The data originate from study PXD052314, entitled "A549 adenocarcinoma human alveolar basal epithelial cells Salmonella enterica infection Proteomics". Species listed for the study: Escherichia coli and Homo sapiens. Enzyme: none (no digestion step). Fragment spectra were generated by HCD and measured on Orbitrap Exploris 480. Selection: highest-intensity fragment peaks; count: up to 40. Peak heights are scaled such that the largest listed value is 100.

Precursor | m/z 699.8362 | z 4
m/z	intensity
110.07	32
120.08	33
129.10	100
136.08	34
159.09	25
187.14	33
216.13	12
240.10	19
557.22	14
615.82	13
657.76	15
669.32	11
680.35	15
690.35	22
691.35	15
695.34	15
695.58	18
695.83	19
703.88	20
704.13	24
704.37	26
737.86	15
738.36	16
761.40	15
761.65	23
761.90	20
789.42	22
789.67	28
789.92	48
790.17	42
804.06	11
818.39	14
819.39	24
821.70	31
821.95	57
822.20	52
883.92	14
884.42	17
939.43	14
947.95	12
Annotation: 690.35: y5, 789.42: y6, 615.82: y11^2, 680.35: y12^2, 737.86: y13^2, 819.39: y14^2, 883.92: y15^2, 947.95: y16^2, 939.43: y16-17^2, 240.10: b2-17, 557.22: b4-17, 669.32: b5-18, 695.34: parent-18^4, 695.58: parent-17^4, 110.07: immonium H, 120.08: immonium F, 136.08: immonium Y, 159.09: immonium W, 695.83: parent-17^4 13C, 738.36: y13^2 13C, 884.42: y15^2 13C
Sequence: QQMWISKQEYDESGPSIVHRKCF
Conf.: 90%
PTMs: none
Molecular formula: C123H186N34O37S2
Theoretical neutral mass: 2795.3160 Da
Precursor mass error: -0.1 ppm
Share of listed intensity explained: 41%
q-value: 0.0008
Observed mass: 2795.316 Da
Residues the ladder does not order: Q1-K7, S13-I17, H19-F23